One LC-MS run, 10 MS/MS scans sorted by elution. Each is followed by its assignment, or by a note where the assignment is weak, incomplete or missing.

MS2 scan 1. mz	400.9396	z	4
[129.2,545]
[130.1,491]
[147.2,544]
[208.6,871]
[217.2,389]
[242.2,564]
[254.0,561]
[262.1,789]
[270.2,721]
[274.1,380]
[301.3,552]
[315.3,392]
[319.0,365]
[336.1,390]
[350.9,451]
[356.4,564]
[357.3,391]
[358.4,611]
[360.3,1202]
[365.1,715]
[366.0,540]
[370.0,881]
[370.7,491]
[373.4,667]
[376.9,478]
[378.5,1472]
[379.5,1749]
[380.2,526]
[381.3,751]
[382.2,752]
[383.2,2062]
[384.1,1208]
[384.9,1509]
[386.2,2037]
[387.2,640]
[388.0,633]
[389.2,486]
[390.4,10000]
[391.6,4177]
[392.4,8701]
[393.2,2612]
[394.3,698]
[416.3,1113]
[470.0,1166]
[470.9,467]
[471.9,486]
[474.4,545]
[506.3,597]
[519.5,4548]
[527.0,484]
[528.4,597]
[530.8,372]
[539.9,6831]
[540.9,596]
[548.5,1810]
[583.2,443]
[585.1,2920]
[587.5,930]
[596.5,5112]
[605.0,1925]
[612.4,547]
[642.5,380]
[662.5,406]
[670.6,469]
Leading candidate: (carb)-HHDMVRFELMDK
Certainty: 80%
Competing matches: none
Matched peaks:
ion	m/z
y1	147.2
y2	262.1
y4	506.3
y7^2+	470.0
y8^2+	519.5
y9^2+	585.1
y9^3+	390.4
b8^2+	548.5
b9^2+	605.0

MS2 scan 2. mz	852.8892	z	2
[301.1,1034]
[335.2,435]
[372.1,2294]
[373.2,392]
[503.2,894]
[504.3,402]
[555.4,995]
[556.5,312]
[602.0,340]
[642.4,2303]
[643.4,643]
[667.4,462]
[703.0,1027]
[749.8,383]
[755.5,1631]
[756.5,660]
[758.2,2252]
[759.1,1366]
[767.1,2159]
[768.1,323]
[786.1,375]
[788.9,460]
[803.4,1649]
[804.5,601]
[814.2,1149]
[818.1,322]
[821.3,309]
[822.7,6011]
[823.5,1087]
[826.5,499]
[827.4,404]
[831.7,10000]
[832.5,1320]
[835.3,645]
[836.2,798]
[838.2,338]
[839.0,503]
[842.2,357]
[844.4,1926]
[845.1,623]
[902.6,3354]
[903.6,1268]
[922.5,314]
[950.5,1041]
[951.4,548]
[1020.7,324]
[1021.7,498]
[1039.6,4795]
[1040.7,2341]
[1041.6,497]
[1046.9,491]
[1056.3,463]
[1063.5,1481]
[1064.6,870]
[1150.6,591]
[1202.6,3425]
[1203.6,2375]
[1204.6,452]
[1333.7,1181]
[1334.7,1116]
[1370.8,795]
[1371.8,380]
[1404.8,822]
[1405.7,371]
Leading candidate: (carb)-EQAMYHFLSGYTSK
Certainty: 90%
Competing matches: none
Modifications: carbamylation on the N-terminus; Formula: C76H109N19O24S; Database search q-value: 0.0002; Order not shown by the fragments: G10-Y11, T12-K14
Matched peaks:
ion	m/z
y3	335.2
y5	555.4
y6	642.4
y7	755.5
y8	902.6
y9	1039.6
y10	1202.6
y10^2+	602.0
y11	1333.7
y11^2+	667.4
y12	1404.8
y12^2+	703.0
y13^2+	767.1
b2	301.1
b3	372.1
b4	503.2
b6	803.4
b7	950.5
b8	1063.5
b9	1150.6
b11	1370.8
y9-H2O	1021.7
a7	922.5
b3 isotope	373.2
b4 isotope	504.3
y5 isotope	556.5
y6 isotope	643.4
y7 isotope	756.5
b6 isotope	804.5
y8 isotope	903.6
b7 isotope	951.4
y9 isotope	1040.7
b8 isotope	1064.6
y10 isotope	1203.6
y11 isotope	1334.7
b11 isotope	1371.8
y12 isotope	1405.7

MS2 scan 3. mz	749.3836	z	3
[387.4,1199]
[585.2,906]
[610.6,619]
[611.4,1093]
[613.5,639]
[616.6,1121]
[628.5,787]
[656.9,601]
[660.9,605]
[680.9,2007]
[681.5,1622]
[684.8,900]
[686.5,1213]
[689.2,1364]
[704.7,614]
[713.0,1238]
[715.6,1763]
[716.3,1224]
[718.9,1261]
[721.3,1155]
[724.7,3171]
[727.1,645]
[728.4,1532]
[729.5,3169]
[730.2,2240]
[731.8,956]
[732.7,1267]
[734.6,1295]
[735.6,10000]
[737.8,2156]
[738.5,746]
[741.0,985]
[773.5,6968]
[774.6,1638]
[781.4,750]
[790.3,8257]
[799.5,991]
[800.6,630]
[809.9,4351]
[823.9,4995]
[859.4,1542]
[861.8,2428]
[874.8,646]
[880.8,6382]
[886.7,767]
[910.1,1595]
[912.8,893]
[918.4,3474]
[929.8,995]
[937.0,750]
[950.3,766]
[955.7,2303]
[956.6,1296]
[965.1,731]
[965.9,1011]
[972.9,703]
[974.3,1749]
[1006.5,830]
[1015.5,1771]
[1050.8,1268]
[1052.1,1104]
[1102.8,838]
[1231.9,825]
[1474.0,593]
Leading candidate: (carb)-GAGAETVGLRFEELPEETVAK
Certainty: 75%
Competing matches: none
Matched peaks:
ion	m/z
y7	773.5
y7^2+	387.4
y8	886.7
y9	1015.5
y12^2+	724.7
y14^2+	809.9
y15^2+	859.4
y17^2+	974.3
b9	799.5
b10	955.7
b11	1102.8
b12^2+	616.6
b13^2+	680.9
b14	1474.0
b14^2+	737.8
b20^2+	1050.8
y12-H2O^2+	715.6
y17-H2O^2+	965.1
b7-H2O	611.4
b14-H2O^2+	728.4
b8 or y19-H2O^3+	686.5
b18^2+ or y17-NH3^2+	965.9
y7 isotope	774.6
b9 isotope	800.6
b10 isotope	956.6

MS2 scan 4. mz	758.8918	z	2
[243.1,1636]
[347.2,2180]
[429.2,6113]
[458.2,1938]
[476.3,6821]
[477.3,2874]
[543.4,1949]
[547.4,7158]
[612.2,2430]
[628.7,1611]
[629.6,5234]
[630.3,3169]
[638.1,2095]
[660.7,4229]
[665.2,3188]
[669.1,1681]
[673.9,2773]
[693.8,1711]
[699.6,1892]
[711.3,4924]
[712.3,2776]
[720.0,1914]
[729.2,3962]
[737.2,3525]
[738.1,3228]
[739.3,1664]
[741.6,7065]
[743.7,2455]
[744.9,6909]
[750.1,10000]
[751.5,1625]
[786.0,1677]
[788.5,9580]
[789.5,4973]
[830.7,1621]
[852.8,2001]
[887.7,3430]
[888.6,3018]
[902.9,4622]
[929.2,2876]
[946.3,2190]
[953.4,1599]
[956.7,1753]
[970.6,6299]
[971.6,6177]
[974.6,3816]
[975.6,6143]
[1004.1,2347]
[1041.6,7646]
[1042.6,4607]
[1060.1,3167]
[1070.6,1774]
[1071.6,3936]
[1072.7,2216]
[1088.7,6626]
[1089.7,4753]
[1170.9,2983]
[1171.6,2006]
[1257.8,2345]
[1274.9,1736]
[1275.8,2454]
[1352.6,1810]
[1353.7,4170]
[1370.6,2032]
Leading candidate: (carb)-GAAWNSVQIAESLK
Certainty: 85%
Competing matches: none
Modifications: carbamylation on the N-terminus; Formula: C66H105N19O22; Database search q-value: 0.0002; Order not shown by the fragments: G1-A3, S12-L13
Matched peaks:
ion	m/z
y3	347.2
y4	476.3
y5	547.4
y6	660.7
y7	788.5
y8	887.7
y9	974.6
y10	1088.7
y11	1274.9
y11^2+	638.1
b3	243.1
b4	429.2
b5	543.4
b6	630.3
b7	729.2
b9	970.6
b10	1041.6
b11	1170.9
b13	1370.6
y9-H2O	956.7
y10-H2O	1070.6
b6-H2O	612.2
b9-NH3	953.4
b13-H2O	1352.6
b12 or y11-NH3	1257.8
precursor-H2O^2+	750.1
y4 isotope	477.3
y7 isotope	789.5
b10 isotope	1042.6
y10 isotope	1089.7

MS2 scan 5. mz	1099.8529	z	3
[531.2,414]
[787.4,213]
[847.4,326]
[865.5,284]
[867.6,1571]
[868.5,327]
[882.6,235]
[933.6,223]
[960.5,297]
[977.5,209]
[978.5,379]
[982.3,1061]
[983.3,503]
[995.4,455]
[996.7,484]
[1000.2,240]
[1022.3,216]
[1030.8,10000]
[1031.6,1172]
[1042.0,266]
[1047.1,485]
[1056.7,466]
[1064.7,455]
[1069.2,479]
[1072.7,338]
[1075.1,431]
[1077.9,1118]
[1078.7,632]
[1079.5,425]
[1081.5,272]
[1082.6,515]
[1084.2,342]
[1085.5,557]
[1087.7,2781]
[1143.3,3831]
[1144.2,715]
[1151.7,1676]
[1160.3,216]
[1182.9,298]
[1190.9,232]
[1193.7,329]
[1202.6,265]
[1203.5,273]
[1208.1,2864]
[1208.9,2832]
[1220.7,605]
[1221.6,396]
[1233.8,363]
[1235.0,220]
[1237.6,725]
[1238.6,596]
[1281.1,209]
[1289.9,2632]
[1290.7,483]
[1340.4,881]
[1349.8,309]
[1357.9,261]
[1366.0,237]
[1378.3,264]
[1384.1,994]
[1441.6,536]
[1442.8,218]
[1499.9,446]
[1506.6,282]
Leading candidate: WDNDSTYIQNPPFFEEMSVEPGKVEPLK with an M+1 precursor
Certainty: 85%
Competing matches: none
Modifications: none; Formula: C150H218N34O48S; Order not shown by the fragments: W1-D4, F13-E15, E16-M17, S18-V19, P21-K28
Matched peaks:
ion	m/z
y8	867.6
y9	996.7
y11	1182.9
y13	1442.8
y16^2+	933.6
y17^2+	982.3
y18^2+	1030.8
y19^2+	1087.7
y20^2+	1151.7
y21^2+	1208.1
y22^2+	1289.9
y23^2+	1340.4
y24^2+	1384.1
b4	531.2
b8	995.4
b10	1237.6
b8-H2O	977.5
y8 isotope	868.5
b10 isotope	1238.6

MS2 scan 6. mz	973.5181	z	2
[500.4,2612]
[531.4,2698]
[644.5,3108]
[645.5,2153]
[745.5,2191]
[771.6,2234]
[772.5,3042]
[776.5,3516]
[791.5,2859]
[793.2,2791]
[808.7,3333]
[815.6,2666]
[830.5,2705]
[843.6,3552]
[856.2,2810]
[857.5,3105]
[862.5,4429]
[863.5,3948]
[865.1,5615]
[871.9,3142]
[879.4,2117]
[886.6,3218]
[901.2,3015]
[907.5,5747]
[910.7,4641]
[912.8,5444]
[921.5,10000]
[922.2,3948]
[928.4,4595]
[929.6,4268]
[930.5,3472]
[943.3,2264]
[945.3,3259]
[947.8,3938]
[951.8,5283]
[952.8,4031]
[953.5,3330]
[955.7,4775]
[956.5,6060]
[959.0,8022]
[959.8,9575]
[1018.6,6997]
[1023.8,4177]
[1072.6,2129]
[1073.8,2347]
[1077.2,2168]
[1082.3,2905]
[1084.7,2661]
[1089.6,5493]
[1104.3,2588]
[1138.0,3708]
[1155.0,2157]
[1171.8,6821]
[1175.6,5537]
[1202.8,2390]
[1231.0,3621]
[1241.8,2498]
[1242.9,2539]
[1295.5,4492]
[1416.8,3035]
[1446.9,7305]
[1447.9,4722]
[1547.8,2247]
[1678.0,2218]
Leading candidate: (cam)-VIETPFIAGVAMDGIEVK
Certainty: 35%
Competing matches: none
Matched peaks:
ion	m/z
y7	791.5
y8	862.5
y10	1018.6
y11	1089.6
y12	1202.8
y14	1446.9
y15	1547.8
b4	500.4
b7	857.5
b10	1084.7
y11-NH3	1072.6
b8-H2O	910.7
y14 isotope	1447.9

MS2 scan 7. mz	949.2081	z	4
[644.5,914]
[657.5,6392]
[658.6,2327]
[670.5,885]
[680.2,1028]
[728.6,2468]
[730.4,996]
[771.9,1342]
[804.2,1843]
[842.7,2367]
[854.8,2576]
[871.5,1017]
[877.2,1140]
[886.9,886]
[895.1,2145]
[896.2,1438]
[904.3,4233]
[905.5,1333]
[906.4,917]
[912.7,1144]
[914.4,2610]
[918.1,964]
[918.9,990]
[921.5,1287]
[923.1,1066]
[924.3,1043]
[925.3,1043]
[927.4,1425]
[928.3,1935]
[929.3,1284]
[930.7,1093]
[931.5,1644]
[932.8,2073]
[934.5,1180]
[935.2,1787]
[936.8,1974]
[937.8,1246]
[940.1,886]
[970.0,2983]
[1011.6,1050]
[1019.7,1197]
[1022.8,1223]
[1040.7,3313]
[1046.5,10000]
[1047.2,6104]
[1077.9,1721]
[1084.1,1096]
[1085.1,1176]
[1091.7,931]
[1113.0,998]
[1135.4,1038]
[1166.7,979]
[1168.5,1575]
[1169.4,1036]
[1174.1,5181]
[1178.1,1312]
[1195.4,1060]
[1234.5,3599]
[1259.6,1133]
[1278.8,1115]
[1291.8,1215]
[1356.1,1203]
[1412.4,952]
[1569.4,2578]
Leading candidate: HQ(deam)MALEYAAGRC(cam)AFTVMTDSLLDQLQNAPADVQK
Certainty: 70%
Competing matches: none
Matched peaks:
ion	m/z
y6	657.5
y7	728.6
y8	842.7
b17^2+	970.0
b21^2+	1178.1
b22^2+	1234.5
b28^2+	1569.4
b32^3+	1174.1
y6 isotope	658.6

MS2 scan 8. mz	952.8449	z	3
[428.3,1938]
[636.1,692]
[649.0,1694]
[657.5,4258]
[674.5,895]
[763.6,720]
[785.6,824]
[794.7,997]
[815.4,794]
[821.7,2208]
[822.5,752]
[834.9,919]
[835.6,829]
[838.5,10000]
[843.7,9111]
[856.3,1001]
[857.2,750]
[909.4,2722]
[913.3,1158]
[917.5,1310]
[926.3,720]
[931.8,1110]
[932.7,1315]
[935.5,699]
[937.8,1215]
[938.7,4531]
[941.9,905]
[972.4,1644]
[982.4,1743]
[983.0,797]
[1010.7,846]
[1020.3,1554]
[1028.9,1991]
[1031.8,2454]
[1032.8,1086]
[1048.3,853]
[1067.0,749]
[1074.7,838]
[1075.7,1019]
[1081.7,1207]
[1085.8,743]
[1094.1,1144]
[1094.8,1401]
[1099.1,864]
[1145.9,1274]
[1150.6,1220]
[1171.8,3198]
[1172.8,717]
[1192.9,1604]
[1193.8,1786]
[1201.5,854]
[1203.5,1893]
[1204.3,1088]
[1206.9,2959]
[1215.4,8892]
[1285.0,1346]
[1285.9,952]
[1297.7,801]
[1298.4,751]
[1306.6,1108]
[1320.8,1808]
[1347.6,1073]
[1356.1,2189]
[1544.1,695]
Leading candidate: unidentified

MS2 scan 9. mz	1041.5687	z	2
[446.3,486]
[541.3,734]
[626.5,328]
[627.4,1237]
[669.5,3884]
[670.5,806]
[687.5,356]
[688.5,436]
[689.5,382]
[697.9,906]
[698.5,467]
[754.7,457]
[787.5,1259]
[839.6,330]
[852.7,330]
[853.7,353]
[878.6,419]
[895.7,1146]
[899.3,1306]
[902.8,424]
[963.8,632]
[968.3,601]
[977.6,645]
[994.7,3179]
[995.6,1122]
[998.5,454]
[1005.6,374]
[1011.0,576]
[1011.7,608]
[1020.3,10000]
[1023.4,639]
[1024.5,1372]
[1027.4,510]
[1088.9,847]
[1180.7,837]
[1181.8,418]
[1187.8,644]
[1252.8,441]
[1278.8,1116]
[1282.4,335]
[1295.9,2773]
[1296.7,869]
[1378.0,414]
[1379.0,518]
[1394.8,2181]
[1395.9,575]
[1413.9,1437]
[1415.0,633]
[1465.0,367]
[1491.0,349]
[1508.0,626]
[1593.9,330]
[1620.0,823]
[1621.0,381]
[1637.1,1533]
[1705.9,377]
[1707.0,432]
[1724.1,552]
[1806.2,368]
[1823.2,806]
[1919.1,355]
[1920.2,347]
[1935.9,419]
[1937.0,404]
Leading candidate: (carb)-IERVQPEVWDVLESVIK
Certainty: 85%
Competing matches: none
Modifications: carbamylation on the N-terminus; Formula: C94H152N24O29; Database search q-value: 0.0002; Order not shown by the fragments: R3-V4, P6-E7, I16-K17
Matched peaks:
ion	m/z
y4	446.3
y6	688.5
y7	787.5
y8	902.8
y9	1088.9
y10	1187.8
y12	1413.9
y15^2+	899.3
y16^2+	963.8
b4	541.3
b5	669.5
b7	895.7
b8	994.7
b9	1180.7
b10	1295.9
b11	1394.8
b12	1508.0
b13	1637.1
b14	1724.1
b15	1823.2
b7-NH3	878.6
b8-NH3	977.6
b10-NH3	1278.8
b11-NH3	1378.0
b12-NH3	1491.0
b13-NH3	1620.0
b14-H2O	1705.9
b14-NH3	1707.0
b15-NH3	1806.2
b16-NH3	1919.1
b5 isotope	670.5
b8 isotope	995.6
b9 isotope	1181.8
b10 isotope	1296.7
y12 isotope	1415.0
b13-NH3 isotope	1621.0
b16-NH3 isotope	1920.2

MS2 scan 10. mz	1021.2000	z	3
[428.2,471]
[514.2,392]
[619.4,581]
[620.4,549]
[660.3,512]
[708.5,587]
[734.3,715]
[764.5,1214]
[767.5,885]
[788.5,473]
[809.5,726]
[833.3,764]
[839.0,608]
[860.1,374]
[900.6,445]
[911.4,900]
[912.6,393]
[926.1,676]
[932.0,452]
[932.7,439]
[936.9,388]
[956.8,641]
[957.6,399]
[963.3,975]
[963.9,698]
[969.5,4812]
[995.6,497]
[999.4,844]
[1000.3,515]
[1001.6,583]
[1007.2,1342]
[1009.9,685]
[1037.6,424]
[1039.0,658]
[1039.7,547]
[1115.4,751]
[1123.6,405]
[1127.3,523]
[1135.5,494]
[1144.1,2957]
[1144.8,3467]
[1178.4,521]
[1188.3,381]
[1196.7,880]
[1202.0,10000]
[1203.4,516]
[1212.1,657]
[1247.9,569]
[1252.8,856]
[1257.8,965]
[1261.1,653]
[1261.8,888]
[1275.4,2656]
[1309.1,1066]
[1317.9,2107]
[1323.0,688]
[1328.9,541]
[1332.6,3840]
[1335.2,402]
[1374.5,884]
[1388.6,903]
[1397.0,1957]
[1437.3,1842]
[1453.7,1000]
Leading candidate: (carb)-ILENFDPIYDATVVQRLQDAEAVTIGK
Certainty: 35%
Competing matches: none
Matched peaks:
ion	m/z
y8	788.5
y14^2+	764.5
y19^2+	1039.0
y21^2+	1144.1
y22^2+	1202.0
y23^2+	1275.4
y24^2+	1332.6
y25^2+	1397.0
y26^2+	1453.7
y26^3+	969.5
b5	660.3
y26-H2O^3+	963.3
b17-H2O^2+	1007.2

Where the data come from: The origin of the sample is Bacillus subtilis subsp. subtilis str. 168. Cells sonicated; optional small-protein enrichment on 8.5 nm pore styrene-divinylbenzene resin; TCEP/iodoacetamide; digestion with trypsin, Lys-C or Arg-C (RapiGest in main experiment); C18 tips; nanoLC C18 20 cm; top20 CID on Orbitrap Elite or top10 HCD on Q Exactive. Recorded for this sample: strain: 168 trp+; material: cells; extract: Lys-C digest; method: LTQ Orbitrap Elite, CID. Enzymatic digestion was performed using trypsin. Which fragmentation method? CID. Low-resolution MS/MS; allow 0.5 m/z on fragment masses.